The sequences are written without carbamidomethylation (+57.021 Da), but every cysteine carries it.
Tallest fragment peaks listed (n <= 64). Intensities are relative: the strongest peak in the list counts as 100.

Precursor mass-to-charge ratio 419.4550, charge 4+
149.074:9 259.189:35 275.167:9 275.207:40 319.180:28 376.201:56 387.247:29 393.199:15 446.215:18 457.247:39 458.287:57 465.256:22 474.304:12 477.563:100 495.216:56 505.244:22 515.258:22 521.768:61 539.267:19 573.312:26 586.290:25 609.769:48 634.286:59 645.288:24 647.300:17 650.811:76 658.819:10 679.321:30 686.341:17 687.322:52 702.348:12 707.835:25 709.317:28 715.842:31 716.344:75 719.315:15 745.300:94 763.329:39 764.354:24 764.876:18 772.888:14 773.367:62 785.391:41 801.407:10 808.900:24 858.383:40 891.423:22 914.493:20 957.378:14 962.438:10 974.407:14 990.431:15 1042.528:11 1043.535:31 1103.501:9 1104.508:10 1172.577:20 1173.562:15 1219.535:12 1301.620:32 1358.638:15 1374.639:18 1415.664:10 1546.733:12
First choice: MLGGEEEKDPDAQKK, 0.99
Mods: none
Formula: C69H115N19O27S
Calculated mass: 1673.7931 Da
Precursor error: -1.3 ppm
Explained intensity: 58%
Backbone bonds with an ion: 13 of 14
From protein: Complexin-2 (Cplx2, P84086)
Organism: Mus musculus
Precursor neutral mass: 1673.791 Da
Residues the ladder does not order: D9-P10
What each peak is: 650.811 z11^2+ | 773.367 c14^2+ | 521.768 z9^2+ | 634.286 c6 | 458.287 z4 | 376.201 c4 | 609.769 c11^2+ | 785.391 z7 | 275.207 y2 | 457.247 z8^2+ | 763.329 c7 | 259.189 z2 | 1301.620 z11+H | 1043.535 z9+H | 679.321 z12^2+ | 387.247 z3 | 709.317 c13^2+ | 319.180 c3 | 573.312 z5 | 586.290 z10^2+ | 707.835 z13^2+ | 645.288 c12^2+ | 891.423 c8 | 505.244 c5 | 1172.577 z10+H | 914.493 z8+H | 446.215 c8^2+ | 393.199 z7^2+ | 1358.638 z12+H | 474.304 y4 | 1042.528 z9 | 1415.664 z13+H | 801.407 y7 | 1104.508 c10 13C | 149.074 c1 | 1103.501 c10

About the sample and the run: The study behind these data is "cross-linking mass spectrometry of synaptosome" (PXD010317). The sample was taken from Mus musculus. The sample: run type: fraction series; strain: C57BL/6; material: hippocampus; extract: synaptosome fraction; treatment: DSSO cross-linking; fraction: SCX fraction 17. Digestion enzyme: trypsin. Instrument: LTQ Orbitrap Elite (fragmentation by ETD).